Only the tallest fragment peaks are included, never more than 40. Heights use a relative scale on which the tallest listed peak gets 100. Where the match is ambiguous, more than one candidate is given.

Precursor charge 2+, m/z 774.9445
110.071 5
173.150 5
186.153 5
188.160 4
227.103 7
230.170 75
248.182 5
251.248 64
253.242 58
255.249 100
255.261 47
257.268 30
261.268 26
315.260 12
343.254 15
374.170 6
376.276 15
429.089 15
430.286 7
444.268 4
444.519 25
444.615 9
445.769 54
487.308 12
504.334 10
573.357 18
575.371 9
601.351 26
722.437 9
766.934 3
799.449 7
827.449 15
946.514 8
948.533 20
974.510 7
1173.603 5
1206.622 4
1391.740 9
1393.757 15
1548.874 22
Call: (tmt)-LSGNPEFAQK(tmt) (99%)
Modified residues: a TMT 6/10/11-plex tag on the N-terminus and a TMT 6/10/11-plex tag on K10
Chemical formula: C64[13C]8H115N15[15N]2O20
Theoretical neutral mass: 1547.8713 Da
Explained intensity: 38%
Bond coverage: 8 of 9
Organism: Cyprinodon variegatus
Neutral mass: 1547.874 Da
Order not shown by the fragments: P5-E6
Labelled peaks: {"cleaved tag": 230.17, "b(4)": 601.35, "prec": 1548.87, "y(6)": 948.53, "a(4)": 573.36, "y(1)": 376.28, "b(6)": 827.45, "b(1)": 343.25, "a(1)": 315.26, "b(3)": 487.31, "y(2)": 504.33, "y(3)": 575.37, "y(4)": 722.44, "a(7)": 946.51, "a(6)": 799.45, "b(7)": 974.51, "b(2)": 430.29, "internal PEF": 374.17, "b(9)": 1173.60, "y(9)": 1206.62}

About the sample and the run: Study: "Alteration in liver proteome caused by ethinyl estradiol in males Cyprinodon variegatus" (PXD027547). The origin of the sample is Cyprinodon variegatus. Enzyme: trypsin. What were the spectra measured on? LTQ Orbitrap Elite.